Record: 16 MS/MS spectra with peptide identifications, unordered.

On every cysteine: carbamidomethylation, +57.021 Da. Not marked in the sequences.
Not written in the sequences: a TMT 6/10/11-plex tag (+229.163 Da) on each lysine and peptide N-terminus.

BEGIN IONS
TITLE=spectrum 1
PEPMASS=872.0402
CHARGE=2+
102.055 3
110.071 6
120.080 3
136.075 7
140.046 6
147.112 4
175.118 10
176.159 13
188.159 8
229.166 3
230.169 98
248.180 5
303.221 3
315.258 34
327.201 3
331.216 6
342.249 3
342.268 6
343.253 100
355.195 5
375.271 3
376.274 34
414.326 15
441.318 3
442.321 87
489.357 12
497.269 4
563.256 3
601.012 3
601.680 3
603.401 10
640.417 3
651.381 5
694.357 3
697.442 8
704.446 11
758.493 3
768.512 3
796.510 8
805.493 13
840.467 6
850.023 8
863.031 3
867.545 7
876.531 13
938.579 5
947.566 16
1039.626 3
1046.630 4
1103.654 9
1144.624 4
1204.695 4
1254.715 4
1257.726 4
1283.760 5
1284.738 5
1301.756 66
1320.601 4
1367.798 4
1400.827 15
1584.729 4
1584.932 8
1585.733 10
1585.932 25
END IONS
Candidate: IVPTGVAATTNLK [0.99]
Chemical formula: C73[13C]8H141N17[15N]2O22; Theoretical neutral mass: 1742.0708 Da; Neutral mass: 1742.066 Da
Interpreted peaks: 230.169: intact tag | 315.258: a1+ | 343.253: b1+ | 355.195: int. VPTG | 376.274: y1+ | 414.326: a2+ | 442.321: b2+ | 489.357: y2+ | 497.269: int. PTGVAA | 603.401: y3+ | 640.417: b4+ | 651.381: y11++ | 697.442: b5+ | 704.446: y4+ | 768.512: a6+ | 796.510: b6+ | 805.493: y5+ | 863.031: parent-H2O++ | 867.545: b7+ | 876.531: y6+ | 938.579: b8+ | 947.566: y7+ | 1039.626: b9+ | 1046.630: y8+ | 1103.654: y9+ | 1204.695: y10+ | 1254.715: b11+ | 1284.738: y11-NH3+ | 1301.756: y11+ | 1367.798: b12+ | 1400.827: y12+

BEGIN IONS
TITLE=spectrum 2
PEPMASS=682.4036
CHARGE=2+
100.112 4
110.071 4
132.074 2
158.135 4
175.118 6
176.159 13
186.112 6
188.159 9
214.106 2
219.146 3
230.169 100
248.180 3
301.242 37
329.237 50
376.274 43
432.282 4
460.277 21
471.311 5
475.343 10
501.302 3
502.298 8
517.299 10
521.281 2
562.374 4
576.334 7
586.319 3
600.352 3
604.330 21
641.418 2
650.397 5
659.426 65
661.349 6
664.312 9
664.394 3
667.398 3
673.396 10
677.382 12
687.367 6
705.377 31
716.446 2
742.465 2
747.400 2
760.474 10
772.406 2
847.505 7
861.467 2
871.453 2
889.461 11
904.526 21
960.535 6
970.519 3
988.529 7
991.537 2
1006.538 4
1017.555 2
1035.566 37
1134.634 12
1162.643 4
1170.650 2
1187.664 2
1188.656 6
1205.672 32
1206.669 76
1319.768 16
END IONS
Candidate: VMGSTPSVK [0.99]
Chemical formula: C54[13C]8H108N12[15N]2O17S; Theoretical neutral mass: 1362.7947 Da; Neutral mass: 1362.793 Da
Interpreted peaks: 230.169: intact tag | 301.242: a1+ | 329.237: b1+ | 376.274: y1+ | 432.282: a2+ | 460.277: b2+ | 475.343: y2+ | 517.299: b3+ | 562.374: y3+ | 576.334: a4+ | 586.319: b4-H2O+ | 604.330: b4+ | 641.418: y4-H2O+ | 659.426: y4+ | 673.396: parent-H2O++ | 677.382: a5+ | 687.367: b5-H2O+ | 705.377: b5+ | 742.465: y5-H2O+ | 760.474: y5+ | 847.505: y6+ | 861.467: a7+ | 871.453: b7-H2O+ | 889.461: b7+ | 904.526: y7+ | 960.535: a8+ | 970.519: b8-H2O+ | 988.529: b8+ | 1017.555: y8-H2O+ | 1035.566: y8+

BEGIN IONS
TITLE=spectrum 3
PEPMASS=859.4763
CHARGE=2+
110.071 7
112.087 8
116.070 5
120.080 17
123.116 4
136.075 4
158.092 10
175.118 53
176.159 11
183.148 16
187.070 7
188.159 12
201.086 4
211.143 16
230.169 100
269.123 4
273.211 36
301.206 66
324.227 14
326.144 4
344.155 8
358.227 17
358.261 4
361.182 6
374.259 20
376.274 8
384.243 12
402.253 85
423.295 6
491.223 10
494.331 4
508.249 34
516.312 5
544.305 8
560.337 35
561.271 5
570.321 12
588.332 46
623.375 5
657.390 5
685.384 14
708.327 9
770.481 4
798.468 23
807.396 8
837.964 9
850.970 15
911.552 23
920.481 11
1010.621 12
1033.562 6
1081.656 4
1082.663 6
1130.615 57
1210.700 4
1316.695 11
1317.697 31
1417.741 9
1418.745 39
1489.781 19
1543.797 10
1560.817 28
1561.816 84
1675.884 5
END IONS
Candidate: ATWPILVAEFGER [0.99]
Chemical formula: C78[13C]4H125N18[15N]O21; Theoretical neutral mass: 1716.9402 Da; Neutral mass: 1716.938 Da
Interpreted peaks: 112.087: imm. R-NH3 | 120.080: imm. F | 158.092: y1-NH3+ | 175.118: y1+ | 183.148: int. PI-CO | 187.070: int. GE | 201.086: int. AE | 211.143: int. PI | 230.169: intact tag | 273.211: a1+ | 301.206: b1+ | 324.227: int. PIL | 344.155: y3-NH3+ | 361.182: y3+ | 374.259: a2+ | 384.243: b2-H2O+ | 402.253: b2+ | 423.295: int. PILV | 491.223: y4-NH3+ | 494.331: int. PILVA | 508.249: y4+ | 560.337: a3+ | 570.321: b3-H2O+ | 588.332: b3+ | 623.375: int. PILVAE | 657.390: a4+ | 685.384: b4+ | 708.327: y6+ | 798.468: b5+ | 807.396: y7+ | 911.552: b6+ | 920.481: y8+ | 1010.621: b7+ | 1033.562: y9+ | 1081.656: b8+ | 1130.615: y10+ | 1210.700: b9+ | 1316.695: y11+ | 1417.741: y12+

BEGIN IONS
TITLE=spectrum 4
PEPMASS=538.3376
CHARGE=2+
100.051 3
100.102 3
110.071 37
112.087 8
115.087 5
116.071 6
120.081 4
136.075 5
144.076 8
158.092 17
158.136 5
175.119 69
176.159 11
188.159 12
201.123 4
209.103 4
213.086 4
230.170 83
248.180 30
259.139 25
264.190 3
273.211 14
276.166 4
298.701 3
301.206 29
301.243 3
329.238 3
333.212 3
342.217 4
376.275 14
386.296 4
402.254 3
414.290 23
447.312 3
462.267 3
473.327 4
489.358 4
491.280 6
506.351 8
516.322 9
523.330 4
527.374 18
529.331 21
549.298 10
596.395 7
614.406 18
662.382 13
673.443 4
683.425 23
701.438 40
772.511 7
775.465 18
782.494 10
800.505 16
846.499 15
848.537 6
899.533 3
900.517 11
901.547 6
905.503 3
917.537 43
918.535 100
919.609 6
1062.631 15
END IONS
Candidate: ALLSSVTR [0.99]
Chemical formula: C44[13C]4H87N12[15N]O14; Theoretical neutral mass: 1074.6600 Da; Neutral mass: 1074.661 Da
Interpreted peaks: 112.087: imm. R-NH3 | 158.092: y1-NH3+ | 175.119: y1+ | 201.123: int. LS | 230.170: intact tag | 259.139: y2-NH3+ | 273.211: a1+ | 276.166: y2+ | 301.206: b1+ | 386.296: a2+ | 414.290: b2+ | 462.267: y4+ | 527.374: b3+ | 529.331: parent-H2O++ | 549.298: y5+ | 596.395: b4-H2O+ | 614.406: b4+ | 662.382: y6+ | 673.443: a5+ | 683.425: b5-H2O+ | 701.438: b5+ | 772.511: a6+ | 775.465: y7+ | 782.494: b6-H2O+ | 800.505: b6+ | 901.547: b7+

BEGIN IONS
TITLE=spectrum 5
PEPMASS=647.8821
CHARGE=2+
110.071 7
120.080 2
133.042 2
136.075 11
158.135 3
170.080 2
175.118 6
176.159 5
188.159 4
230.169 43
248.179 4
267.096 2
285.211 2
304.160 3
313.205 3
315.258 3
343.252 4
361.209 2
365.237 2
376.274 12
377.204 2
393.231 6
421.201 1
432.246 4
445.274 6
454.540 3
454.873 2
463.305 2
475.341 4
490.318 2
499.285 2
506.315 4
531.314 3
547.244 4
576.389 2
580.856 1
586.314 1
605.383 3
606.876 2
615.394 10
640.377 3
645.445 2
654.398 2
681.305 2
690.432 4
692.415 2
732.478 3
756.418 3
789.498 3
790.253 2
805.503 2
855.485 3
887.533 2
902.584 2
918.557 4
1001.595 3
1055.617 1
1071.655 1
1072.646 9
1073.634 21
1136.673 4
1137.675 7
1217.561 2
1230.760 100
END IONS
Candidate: M[Oxidation]WSGLVK [0.90]
Chemical formula: C54[13C]8H101N11[15N]2O14S; Theoretical neutral mass: 1293.7521 Da; Neutral mass: 1293.750 Da
Interpreted peaks: 230.169: intact tag | 376.274: y1+ | 377.204: b1+ | 475.341: y2+ | 499.285: b2-CH4SO+ | 586.314: b3-CH4SO+ | 645.445: y4+ | 732.478: y5+ | 756.418: b5-CH4SO+ | 855.485: b6-CH4SO+ | 918.557: y6+

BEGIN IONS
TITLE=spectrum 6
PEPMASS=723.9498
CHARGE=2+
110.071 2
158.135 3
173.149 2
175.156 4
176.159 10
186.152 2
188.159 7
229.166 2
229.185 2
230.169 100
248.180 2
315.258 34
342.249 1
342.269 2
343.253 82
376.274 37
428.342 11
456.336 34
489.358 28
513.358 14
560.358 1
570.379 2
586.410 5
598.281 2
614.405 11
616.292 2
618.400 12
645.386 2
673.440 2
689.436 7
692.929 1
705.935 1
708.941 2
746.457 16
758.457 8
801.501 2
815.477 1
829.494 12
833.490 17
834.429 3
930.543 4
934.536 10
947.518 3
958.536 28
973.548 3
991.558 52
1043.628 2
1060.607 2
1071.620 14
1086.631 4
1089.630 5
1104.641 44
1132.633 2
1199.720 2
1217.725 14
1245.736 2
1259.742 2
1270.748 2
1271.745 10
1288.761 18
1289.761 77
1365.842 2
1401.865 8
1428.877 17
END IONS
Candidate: LIGTSGAELK [0.99]
Chemical formula: C59[13C]8H117N13[15N]2O19; Theoretical neutral mass: 1445.8859 Da; Neutral mass: 1445.885 Da
Interpreted peaks: 230.169: intact tag | 315.258: a1+ | 343.253: b1+ | 376.274: y1+ | 428.342: a2+ | 456.336: b2+ | 489.358: y2+ | 513.358: b3+ | 586.410: a4+ | 614.405: b4+ | 618.400: y3+ | 689.436: y4+ | 746.457: y5+ | 758.457: b6+ | 801.501: a7+ | 815.477: y6-H2O+ | 829.494: b7+ | 833.490: y6+ | 930.543: a8+ | 934.536: y7+ | 958.536: b8+ | 973.548: y8-H2O+ | 991.558: y8+ | 1043.628: a9+ | 1071.620: b9+ | 1086.631: y9-H2O+ | 1104.641: y9+

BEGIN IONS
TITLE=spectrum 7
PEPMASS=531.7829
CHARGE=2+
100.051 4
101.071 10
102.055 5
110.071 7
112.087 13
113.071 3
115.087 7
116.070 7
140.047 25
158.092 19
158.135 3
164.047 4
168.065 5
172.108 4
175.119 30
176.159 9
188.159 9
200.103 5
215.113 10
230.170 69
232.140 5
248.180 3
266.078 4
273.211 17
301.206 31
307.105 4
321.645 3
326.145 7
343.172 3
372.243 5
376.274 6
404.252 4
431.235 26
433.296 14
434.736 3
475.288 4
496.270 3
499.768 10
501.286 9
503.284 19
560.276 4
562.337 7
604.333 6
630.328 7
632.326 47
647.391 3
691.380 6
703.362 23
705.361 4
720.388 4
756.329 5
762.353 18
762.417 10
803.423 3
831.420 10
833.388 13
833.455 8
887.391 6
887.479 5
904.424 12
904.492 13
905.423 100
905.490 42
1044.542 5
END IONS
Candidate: AMAEAQGR [0.98]
Chemical formula: C40[13C]4H76N13[15N]O14S; Theoretical neutral mass: 1061.5491 Da; Neutral mass: 1061.551 Da
Interpreted peaks: 101.071: imm. Q | 102.055: imm. E | 112.087: imm. R-NH3 | 158.092: y1-NH3+ | 175.119: y1+ | 215.113: y2-NH3+ | 230.170: intact tag | 232.140: y2+ | 273.211: a1+ | 301.206: b1+ | 343.172: y3-NH3+ | 404.252: a2+ | 431.235: y4+ | 475.288: a3+ | 503.284: b3+ | 560.276: y5+ | 604.333: a4+ | 632.326: b4+ | 703.362: b5+ | 762.353: y7+ | 803.423: a6+ | 831.420: b6+

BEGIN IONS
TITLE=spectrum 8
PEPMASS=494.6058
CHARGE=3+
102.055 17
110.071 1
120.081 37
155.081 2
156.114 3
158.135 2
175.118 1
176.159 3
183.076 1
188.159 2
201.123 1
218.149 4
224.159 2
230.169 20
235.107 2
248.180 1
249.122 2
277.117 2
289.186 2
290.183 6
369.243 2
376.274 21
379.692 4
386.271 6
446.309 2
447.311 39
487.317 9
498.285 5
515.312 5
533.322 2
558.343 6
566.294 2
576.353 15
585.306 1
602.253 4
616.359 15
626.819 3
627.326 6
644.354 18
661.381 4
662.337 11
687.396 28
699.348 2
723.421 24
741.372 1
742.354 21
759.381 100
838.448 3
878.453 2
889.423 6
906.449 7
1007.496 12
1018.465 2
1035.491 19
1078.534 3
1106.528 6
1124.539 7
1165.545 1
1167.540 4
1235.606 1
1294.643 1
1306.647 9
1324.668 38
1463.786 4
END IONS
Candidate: REEDFEAK [0.99]
Chemical formula: C59[13C]8H106N14[15N]2O21; Theoretical neutral mass: 1480.7928 Da; Neutral mass: 1480.796 Da
Interpreted peaks: 102.055: imm. E | 120.081: imm. F | 224.159: y2++ | 230.169: intact tag | 249.122: int. FE-CO | 277.117: int. FE | 376.274: y1+ | 386.271: b1+ | 447.311: y2+ | 487.317: a2+ | 498.285: b2-NH3+ | 515.312: b2+ | 558.343: y3-H2O+ | 576.353: y3+ | 616.359: a3+ | 627.326: b3-NH3+ | 644.354: b3+ | 723.421: y4+ | 741.372: b4-H2O+ | 742.354: b4-NH3+ | 759.381: b4+ | 838.448: y5+ | 878.453: a5+ | 889.423: b5-NH3+ | 906.449: b5+ | 1007.496: a6+ | 1018.465: b6-NH3+ | 1035.491: b6+ | 1078.534: a7+ | 1106.528: b7+

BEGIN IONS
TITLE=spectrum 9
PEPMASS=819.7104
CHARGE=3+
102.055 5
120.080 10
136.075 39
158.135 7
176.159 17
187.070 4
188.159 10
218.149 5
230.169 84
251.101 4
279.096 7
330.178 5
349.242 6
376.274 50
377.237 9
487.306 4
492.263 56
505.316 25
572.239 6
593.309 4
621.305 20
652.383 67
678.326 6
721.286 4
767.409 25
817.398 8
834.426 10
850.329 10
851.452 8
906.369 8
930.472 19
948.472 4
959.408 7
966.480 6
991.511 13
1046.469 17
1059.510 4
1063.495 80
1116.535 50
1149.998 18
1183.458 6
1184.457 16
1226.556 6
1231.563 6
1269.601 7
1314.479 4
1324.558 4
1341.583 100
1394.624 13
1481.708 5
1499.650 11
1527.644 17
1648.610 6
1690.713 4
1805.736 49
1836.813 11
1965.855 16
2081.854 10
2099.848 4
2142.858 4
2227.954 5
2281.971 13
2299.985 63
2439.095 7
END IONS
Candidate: FDEGRNDYDGEYDFEK [0.99]
Chemical formula: C103[13C]8H155N23[15N]2O38; Theoretical neutral mass: 2456.1174 Da; Neutral mass: 2456.109 Da
Interpreted peaks: 102.055: imm. E | 120.080: imm. F | 136.075: imm. Y | 187.070: int. EG | 230.169: intact tag | 251.101: int. DY-CO | 279.096: int. DY | 349.242: a1+ | 376.274: y1+ | 377.237: b1+ | 487.306: y2-H2O+ | 492.263: b2+ | 505.316: y2+ | 593.309: a3+ | 621.305: b3+ | 652.383: y3+ | 678.326: b4+ | 767.409: y4+ | 817.398: b5-NH3+ | 834.426: b5+ | 930.472: y5+ | 948.472: b6+ | 1046.469: b7-NH3+ | 1059.510: y6+ | 1063.495: b7+ | 1116.535: y7+ | 1226.556: b8+ | 1231.563: y8+ | 1324.558: b9-NH3+ | 1341.583: b9+ | 1394.624: y9+ | 1499.650: a11+ | 1527.644: b11+ | 1690.713: b12+ | 1805.736: b13+ | 1836.813: y13+ | 1965.855: y14+ | 2081.854: b15+

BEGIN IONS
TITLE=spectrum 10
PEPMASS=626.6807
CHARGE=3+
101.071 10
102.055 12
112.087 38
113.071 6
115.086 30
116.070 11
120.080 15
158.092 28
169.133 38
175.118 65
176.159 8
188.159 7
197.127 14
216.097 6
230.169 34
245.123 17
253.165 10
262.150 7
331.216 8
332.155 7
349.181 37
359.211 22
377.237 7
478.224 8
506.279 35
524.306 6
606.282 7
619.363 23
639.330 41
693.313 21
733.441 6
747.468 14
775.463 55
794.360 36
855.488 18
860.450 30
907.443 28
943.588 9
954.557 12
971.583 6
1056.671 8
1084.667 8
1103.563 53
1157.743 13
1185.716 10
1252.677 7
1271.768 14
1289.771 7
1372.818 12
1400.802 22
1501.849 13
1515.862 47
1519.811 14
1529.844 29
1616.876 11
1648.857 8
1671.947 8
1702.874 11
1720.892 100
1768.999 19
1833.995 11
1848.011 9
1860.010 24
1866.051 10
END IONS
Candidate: EFLRPVLTSQESSR [0.99]
Chemical formula: C79[13C]4H137N22[15N]O26; Theoretical neutral mass: 1877.0210 Da; Neutral mass: 1877.020 Da
Interpreted peaks: 101.071: imm. Q | 102.055: imm. E | 112.087: imm. R-NH3 | 120.080: imm. F | 158.092: y1-NH3+ | 169.133: int. PV-CO | 175.118: y1+ | 197.127: int. PV | 216.097: int. SQ | 230.169: intact tag | 245.123: y2-NH3+ | 262.150: y2+ | 331.216: a1+ | 332.155: y3-NH3+ | 349.181: y3+ | 359.211: b1+ | 478.224: y4+ | 506.279: b2+ | 606.282: y5+ | 619.363: b3+ | 693.313: y6+ | 747.468: a4+ | 775.463: b4+ | 794.360: y7+ | 855.488: b5-NH3+ | 907.443: y8+ | 943.588: a6+ | 954.557: b6-NH3+ | 971.583: b6+ | 1056.671: a7+ | 1084.667: b7+ | 1103.563: y10+ | 1185.716: b8+ | 1400.802: b10+ | 1501.849: a11+ | 1519.811: y13+ | 1529.844: b11+ | 1616.876: b12+

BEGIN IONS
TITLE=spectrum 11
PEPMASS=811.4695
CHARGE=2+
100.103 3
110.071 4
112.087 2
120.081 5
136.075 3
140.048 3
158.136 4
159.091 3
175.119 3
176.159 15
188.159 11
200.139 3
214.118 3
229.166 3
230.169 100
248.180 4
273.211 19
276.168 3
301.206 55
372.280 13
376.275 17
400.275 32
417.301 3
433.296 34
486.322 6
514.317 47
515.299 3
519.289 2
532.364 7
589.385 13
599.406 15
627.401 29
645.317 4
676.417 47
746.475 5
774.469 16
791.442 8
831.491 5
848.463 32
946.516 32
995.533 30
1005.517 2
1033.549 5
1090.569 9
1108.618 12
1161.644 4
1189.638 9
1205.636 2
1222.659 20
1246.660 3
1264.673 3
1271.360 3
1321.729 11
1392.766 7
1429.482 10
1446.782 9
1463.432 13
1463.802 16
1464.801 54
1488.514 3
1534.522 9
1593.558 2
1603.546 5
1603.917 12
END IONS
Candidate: AVNLFGDSGVGK [0.99]
Chemical formula: C67[13C]8H122N16[15N]2O21; Theoretical neutral mass: 1620.9241 Da; Neutral mass: 1620.924 Da
Interpreted peaks: 120.081: imm. F | 214.118: int. VN | 230.169: intact tag | 273.211: a1+ | 301.206: b1+ | 372.280: a2+ | 376.275: y1+ | 400.275: b2+ | 433.296: y2+ | 486.322: a3+ | 514.317: b3+ | 532.364: y3+ | 589.385: y4+ | 599.406: a4+ | 627.401: b4+ | 676.417: y5+ | 746.475: a5+ | 774.469: b5+ | 791.442: y6+ | 831.491: b6+ | 848.463: y7+ | 946.516: b7+ | 995.533: y8+ | 1033.549: b8+ | 1090.569: b9+ | 1108.618: y9+ | 1161.644: a10+ | 1189.638: b10+ | 1205.636: y10-NH3+ | 1222.659: y10+ | 1246.660: b11+ | 1321.729: y11+

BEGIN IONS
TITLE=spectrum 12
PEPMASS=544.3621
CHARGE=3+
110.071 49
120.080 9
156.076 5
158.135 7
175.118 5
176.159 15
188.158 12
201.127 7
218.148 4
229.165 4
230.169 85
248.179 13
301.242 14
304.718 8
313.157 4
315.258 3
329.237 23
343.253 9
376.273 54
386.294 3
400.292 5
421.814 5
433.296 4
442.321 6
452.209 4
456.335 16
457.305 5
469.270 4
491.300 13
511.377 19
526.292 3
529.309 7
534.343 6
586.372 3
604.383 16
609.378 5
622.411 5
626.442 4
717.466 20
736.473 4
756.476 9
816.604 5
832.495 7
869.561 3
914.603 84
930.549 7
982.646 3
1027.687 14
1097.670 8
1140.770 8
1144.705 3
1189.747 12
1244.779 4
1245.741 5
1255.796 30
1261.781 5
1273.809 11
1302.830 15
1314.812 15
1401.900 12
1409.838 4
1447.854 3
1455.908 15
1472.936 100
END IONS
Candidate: VIKDILDK [0.99]
Chemical formula: C67[13C]12H138N13[15N]3O19; Theoretical neutral mass: 1630.0638 Da; Neutral mass: 1630.064 Da
Interpreted peaks: 230.169: intact tag | 301.242: a1+ | 329.237: b1+ | 376.273: y1+ | 400.292: b3++ | 442.321: b2+ | 491.300: y2+ | 586.372: y3-H2O+ | 604.383: y3+ | 717.466: y4+ | 832.495: y5+ | 914.603: b4+ | 1027.687: b5+ | 1140.770: b6+ | 1189.747: y6+ | 1255.796: b7+ | 1302.830: y7+

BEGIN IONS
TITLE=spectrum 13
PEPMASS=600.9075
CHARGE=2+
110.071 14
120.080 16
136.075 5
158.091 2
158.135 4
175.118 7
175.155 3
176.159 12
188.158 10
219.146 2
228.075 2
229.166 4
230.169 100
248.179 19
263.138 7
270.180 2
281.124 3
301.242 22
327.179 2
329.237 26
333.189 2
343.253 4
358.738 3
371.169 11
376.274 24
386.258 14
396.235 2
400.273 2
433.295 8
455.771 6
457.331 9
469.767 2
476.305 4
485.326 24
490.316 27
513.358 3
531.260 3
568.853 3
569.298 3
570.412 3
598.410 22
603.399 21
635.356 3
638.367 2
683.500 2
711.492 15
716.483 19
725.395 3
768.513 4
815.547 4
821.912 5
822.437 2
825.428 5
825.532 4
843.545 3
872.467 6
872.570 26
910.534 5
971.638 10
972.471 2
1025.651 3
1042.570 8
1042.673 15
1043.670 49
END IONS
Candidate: VGVLLGGK [0.99]
Chemical formula: C50[13C]8H103N11[15N]2O13; Theoretical neutral mass: 1199.8007 Da; Neutral mass: 1199.800 Da
Interpreted peaks: 230.169: intact tag | 270.180: int. GVL | 301.242: a1+ | 329.237: b1+ | 376.274: y1+ | 386.258: b2+ | 433.295: y2+ | 457.331: a3+ | 485.326: b3+ | 490.316: y3+ | 570.412: a4+ | 598.410: b4+ | 603.399: y4+ | 683.500: a5+ | 711.492: b5+ | 716.483: y5+ | 768.513: b6+ | 815.547: y6+ | 825.532: b7+ | 872.570: y7+

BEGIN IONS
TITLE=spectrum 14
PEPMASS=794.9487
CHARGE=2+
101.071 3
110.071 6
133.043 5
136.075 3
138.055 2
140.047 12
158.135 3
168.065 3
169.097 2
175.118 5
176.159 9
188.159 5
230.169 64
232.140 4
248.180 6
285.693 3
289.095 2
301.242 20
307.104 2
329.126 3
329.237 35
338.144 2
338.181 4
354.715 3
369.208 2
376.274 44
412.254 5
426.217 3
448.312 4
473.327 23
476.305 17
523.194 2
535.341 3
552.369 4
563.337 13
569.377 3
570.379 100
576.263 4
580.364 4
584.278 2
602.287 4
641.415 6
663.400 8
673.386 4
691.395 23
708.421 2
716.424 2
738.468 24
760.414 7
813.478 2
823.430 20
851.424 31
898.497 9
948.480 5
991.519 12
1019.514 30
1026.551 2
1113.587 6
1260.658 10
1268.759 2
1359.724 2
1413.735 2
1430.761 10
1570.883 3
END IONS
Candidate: VFSQCPAPPK [0.99]
Chemical formula: C67[13C]8H119N15[15N]2O18S; Theoretical neutral mass: 1587.8849 Da; Neutral mass: 1587.883 Da
Interpreted peaks: 101.071: imm. Q | 133.043: imm. C(cam) | 169.097: int. PA | 230.169: intact tag | 289.095: int. QC | 301.242: a1+ | 329.126: int. CPA | 329.237: b1+ | 376.274: y1+ | 448.312: a2+ | 473.327: y2+ | 476.305: b2+ | 523.194: int. FSQC | 535.341: a3+ | 552.369: y3-H2O+ | 563.337: b3+ | 570.379: y3+ | 641.415: y4+ | 663.400: a4+ | 673.386: b4-H2O+ | 691.395: b4+ | 738.468: y5+ | 823.430: a5+ | 851.424: b5+ | 898.497: y6+ | 948.480: b6+ | 991.519: a7+ | 1019.514: b7+ | 1026.551: y7+ | 1113.587: y8+ | 1260.658: y9+

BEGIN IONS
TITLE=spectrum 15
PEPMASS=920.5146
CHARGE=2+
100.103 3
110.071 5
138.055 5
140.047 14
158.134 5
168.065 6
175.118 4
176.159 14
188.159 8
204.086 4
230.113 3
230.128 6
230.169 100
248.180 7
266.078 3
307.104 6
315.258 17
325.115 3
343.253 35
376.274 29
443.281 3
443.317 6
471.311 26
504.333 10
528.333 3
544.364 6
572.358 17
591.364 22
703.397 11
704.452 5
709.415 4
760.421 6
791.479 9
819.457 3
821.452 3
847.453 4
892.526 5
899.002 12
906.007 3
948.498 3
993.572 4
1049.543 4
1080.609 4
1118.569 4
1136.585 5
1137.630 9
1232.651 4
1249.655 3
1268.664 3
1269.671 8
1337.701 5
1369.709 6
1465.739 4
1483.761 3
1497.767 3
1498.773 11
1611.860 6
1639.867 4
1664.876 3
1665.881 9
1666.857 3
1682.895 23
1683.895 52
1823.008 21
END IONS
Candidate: LQTMGSTTSLSQK [0.99]
Chemical formula: C72[13C]8H140N18[15N]2O26S; Theoretical neutral mass: 1839.0177 Da; Neutral mass: 1839.015 Da
Interpreted peaks: 230.113: int. QT | 230.169: intact tag | 315.258: a1+ | 343.253: b1+ | 376.274: y1+ | 443.317: a2+ | 471.311: b2+ | 504.333: y2+ | 544.364: a3+ | 572.358: b3+ | 591.364: y3+ | 703.397: b4+ | 704.452: y4+ | 760.421: b5+ | 791.479: y5+ | 819.457: a6+ | 847.453: b6+ | 892.526: y6+ | 948.498: b7+ | 993.572: y7+ | 1049.543: b8+ | 1080.609: y8+ | 1118.569: b9-H2O+ | 1136.585: b9+ | 1137.630: y9+ | 1249.655: b10+ | 1268.664: y10+ | 1369.709: y11+ | 1497.767: y12+

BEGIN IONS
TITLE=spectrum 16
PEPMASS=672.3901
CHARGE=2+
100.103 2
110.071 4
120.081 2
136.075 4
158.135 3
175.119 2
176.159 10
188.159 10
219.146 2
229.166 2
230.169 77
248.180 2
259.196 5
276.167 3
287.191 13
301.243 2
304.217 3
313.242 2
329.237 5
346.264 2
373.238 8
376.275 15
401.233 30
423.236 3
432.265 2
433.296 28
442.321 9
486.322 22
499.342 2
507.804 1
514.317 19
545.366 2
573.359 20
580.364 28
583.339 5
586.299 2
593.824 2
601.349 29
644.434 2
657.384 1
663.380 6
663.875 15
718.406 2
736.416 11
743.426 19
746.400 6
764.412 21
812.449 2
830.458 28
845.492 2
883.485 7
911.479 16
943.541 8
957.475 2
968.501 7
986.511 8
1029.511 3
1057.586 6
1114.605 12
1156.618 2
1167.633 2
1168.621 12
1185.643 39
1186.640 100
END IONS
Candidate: GNLSYFGK [0.99]
Chemical formula: C57[13C]8H100N12[15N]2O16; Theoretical neutral mass: 1342.7651 Da; Neutral mass: 1342.766 Da
Interpreted peaks: 120.081: imm. F | 136.075: imm. Y | 230.169: intact tag | 259.196: a1+ | 287.191: b1+ | 373.238: a2+ | 376.275: y1+ | 401.233: b2+ | 433.296: y2+ | 486.322: a3+ | 514.317: b3+ | 580.364: y3+ | 583.339: b4-H2O+ | 601.349: b4+ | 663.380: parent-H2O++ | 663.875: parent-NH3++ | 736.416: a5+ | 743.426: y4+ | 746.400: b5-H2O+ | 764.412: b5+ | 812.449: y5-H2O+ | 830.458: y5+ | 883.485: a6+ | 911.479: b6+ | 943.541: y6+ | 968.501: b7+ | 1057.586: y7+

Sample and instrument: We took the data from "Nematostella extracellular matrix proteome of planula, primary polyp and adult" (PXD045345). The sample was taken from Nematostella vectensis. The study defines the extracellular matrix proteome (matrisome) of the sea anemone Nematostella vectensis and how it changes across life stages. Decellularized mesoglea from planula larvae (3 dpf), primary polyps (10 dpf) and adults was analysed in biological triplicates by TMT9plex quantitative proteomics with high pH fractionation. Digestion protease: trypsin. Acquisition was done on Q Exactive.